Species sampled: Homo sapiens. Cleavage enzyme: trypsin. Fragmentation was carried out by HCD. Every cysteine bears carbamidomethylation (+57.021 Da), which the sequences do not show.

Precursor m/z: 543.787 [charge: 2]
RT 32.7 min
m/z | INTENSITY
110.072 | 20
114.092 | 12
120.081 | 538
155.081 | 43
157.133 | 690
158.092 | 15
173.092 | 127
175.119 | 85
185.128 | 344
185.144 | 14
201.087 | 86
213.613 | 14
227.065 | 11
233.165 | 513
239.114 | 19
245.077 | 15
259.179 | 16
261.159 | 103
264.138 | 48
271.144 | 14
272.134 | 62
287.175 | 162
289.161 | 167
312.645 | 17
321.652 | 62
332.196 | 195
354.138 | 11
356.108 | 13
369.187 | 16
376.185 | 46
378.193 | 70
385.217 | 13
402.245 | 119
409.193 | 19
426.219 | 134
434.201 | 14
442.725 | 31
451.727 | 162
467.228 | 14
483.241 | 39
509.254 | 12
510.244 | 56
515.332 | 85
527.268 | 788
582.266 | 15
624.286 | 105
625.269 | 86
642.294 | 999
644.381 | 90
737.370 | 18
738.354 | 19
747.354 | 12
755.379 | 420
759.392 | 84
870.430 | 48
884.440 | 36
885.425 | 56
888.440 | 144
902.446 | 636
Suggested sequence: AIFIDTHNR
Assignment confidence: 0.99
Elemental formula: C48H75N15O14
Bond coverage: 7 of 8
Protein: Protein Wnt-10b (WNT10B, O00744)
Protein's organism: Homo sapiens
Precursor neutral mass: 1085.559 Da
Order taken from the database: A1-I2
Peak identities: 175.119 (y1); 289.161 (y2); 426.219 (y3); 527.268 (y4); 264.138 (y4^2); 642.294 (y5); 321.652 (y5^2); 755.379 (y6); 378.193 (y6^2); 902.446 (y7); 451.727 (y7^2); 185.128 (b2); 332.196 (b3); 158.092 (y1-NH3); 272.134 (y2-NH3); 409.193 (y3-NH3); 509.254 (y4-H2O); 510.244 (y4-NH3); 624.286 (y5-H2O); 625.269 (y5-NH3); 312.645 (y5-H2O^2); 737.370 (y6-H2O); 738.354 (y6-NH3); 369.187 (y6-H2O^2); 884.440 (y7-H2O); 885.425 (y7-NH3); 442.725 (y7-H2O^2); 157.133 (a2); 233.165 (IF-CO internal); 239.114 (TH internal); 261.159 (IF internal); 354.138 (DTH internal); 376.185 (FID internal); 467.228 (IDTH internal); 110.072 (imm(H)); 120.081 (imm(F))